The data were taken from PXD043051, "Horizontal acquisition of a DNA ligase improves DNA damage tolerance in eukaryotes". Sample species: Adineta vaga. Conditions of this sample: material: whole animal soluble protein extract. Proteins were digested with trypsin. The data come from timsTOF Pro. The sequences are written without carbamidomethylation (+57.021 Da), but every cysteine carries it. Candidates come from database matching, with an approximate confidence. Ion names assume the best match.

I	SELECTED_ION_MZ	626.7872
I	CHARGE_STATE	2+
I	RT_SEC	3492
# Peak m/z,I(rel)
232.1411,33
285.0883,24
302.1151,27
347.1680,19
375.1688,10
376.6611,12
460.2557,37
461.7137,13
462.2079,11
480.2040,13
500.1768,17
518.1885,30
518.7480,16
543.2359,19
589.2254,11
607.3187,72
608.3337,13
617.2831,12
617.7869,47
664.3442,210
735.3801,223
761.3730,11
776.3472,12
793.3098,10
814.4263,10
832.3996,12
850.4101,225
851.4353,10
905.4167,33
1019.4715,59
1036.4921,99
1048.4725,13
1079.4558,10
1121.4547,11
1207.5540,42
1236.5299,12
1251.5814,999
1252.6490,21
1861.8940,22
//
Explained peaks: 232.1411 (y2); 347.1680 (y3); 460.2557 (y4); 607.3187 (y5); 664.3442 (y6); 735.3801 (y7); 850.4101 (y8); 1036.4921 (y9); 518.7480 (y9^2+); 518.1885 (b4); 589.2254 (b5); 793.3098 (b7); 832.3996 (y8-H2O); 1019.4715 (y9-NH3); 500.1768 (b4-H2O); 375.1688 (a3); 617.7869 (precursor-H2O^2+); 302.1151 (internal-DW)
Best candidate: TDWDAGFIDGR
Probability: 0.99
Lower-ranked matches: none in contention
Molecular formula: C55H77N15O19
Monoisotopic mass: 1251.5520 Da
Precursor error: +6.2 ppm
Intensity explained: 47%
Bonds covered: 8 of 10
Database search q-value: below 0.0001
Observed mass: 1251.560 Da